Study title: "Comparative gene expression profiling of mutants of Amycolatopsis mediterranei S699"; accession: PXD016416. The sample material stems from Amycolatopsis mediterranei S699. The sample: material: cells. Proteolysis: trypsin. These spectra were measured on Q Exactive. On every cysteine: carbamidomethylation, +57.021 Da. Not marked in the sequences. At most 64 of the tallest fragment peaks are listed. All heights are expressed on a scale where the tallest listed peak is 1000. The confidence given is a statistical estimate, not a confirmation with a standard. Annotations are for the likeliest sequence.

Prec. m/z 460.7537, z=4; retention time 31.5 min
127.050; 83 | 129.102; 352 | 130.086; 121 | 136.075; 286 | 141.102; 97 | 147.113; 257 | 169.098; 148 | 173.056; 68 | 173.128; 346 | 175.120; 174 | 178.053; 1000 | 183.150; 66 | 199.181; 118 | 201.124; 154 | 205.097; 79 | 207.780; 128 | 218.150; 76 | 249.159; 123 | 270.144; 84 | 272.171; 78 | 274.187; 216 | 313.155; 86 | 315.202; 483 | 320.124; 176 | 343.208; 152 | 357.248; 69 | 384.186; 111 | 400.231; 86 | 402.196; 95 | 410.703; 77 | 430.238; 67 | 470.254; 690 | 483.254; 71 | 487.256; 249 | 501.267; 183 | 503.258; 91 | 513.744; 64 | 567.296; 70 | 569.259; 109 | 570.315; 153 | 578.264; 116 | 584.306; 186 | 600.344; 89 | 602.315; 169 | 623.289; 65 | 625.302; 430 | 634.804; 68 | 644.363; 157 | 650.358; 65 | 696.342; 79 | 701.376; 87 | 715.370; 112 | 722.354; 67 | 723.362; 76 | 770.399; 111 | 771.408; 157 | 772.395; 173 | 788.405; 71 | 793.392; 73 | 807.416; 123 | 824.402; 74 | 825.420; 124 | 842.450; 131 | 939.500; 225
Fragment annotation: y9++ 470.254; y3 315.202; PAANRD internal 625.302; y1-H2O 129.102; y1 147.113; y9 939.500; b6-H2O 584.306; b5 501.267; b6 602.315; y7 771.408; y2-NH3 201.124; y11++ 570.315; b2-NH3 169.098; y8 842.450; y8-NH3 825.420; y1-NH3 130.086; b8-H2O 770.399; b4-H2O 384.186; b4 402.196; b7 701.376; y2 218.150; b5-H2O 483.254; b8 788.405
Peptide call: KGDTVTVSLPAANRDPAK
Probability correct: 99%
Modified residues: none
Chemical formula: C78H134N24O27
Calculated mass: 1838.9850 Da
Error: +0.4 ppm
Cleavages seen: 11 of 17
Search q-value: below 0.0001
Protein: Cytochrome P450 (RAM_03150, A0A9R0NR61)
Position in protein: 302-319
Probably mixed in: FGDLSGPAR (2+, m/z 460.24): y1 175.120; b2 205.097; b3 320.124; y3 343.208; y4 400.231; y6 600.344; y7 715.370; y8 772.395